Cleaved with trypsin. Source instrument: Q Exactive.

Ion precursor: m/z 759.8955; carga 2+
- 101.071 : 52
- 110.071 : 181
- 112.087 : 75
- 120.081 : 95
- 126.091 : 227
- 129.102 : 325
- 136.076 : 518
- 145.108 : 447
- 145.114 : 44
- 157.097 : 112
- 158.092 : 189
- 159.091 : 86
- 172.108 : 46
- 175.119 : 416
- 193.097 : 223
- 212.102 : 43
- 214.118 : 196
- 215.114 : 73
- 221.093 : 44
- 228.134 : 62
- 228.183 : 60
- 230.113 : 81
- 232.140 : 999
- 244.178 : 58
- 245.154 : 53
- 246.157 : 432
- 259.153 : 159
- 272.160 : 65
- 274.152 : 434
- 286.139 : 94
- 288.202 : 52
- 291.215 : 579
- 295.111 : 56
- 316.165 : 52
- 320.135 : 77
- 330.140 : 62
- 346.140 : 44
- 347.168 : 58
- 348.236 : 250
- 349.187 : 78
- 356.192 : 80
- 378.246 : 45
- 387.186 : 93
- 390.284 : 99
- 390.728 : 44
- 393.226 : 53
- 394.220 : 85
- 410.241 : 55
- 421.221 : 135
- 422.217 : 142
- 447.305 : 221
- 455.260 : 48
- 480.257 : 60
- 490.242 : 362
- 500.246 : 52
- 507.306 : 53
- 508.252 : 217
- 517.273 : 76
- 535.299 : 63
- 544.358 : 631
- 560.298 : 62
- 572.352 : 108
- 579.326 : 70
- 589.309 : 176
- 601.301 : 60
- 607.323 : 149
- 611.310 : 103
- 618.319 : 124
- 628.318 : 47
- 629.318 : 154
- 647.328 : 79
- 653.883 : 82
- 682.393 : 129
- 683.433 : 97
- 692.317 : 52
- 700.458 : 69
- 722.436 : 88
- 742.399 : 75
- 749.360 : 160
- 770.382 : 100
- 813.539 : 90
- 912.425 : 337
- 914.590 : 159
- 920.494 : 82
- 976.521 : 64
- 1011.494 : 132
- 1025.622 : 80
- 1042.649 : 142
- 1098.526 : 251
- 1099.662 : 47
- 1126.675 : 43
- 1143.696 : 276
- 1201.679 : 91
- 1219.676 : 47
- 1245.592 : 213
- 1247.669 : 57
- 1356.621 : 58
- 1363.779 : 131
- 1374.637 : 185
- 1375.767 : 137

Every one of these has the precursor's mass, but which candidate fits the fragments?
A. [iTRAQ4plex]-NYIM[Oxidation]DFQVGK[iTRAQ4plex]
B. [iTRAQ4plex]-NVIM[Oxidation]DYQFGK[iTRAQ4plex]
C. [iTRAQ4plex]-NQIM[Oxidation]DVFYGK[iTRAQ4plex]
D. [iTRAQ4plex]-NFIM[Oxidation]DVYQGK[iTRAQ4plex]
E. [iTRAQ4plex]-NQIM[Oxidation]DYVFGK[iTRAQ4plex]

Chosen: A ([iTRAQ4plex]-NYIM[Oxidation]DFQVGK[iTRAQ4plex]). Per candidate, the matched b and y ions number 7 for A, 3 for B, 4 for C, 3 for D and 4 for E.

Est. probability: 99%
Fragment annotation: 291.215 [y(1)] | 136.076 [Imm-Y] | 145.108 [tag ion] | 348.236 [y(2)] | 447.305 [y(3)] | 259.153 [b(1)] | 422.217 [b(2)] | 120.081 [Imm-F] | 722.436 [y(5)] | 394.220 [a(2)] | 920.494 [y(7)-CH4SO] | 535.299 [b(3)] | 507.306 [a(3)] | 101.071 [Imm-Q]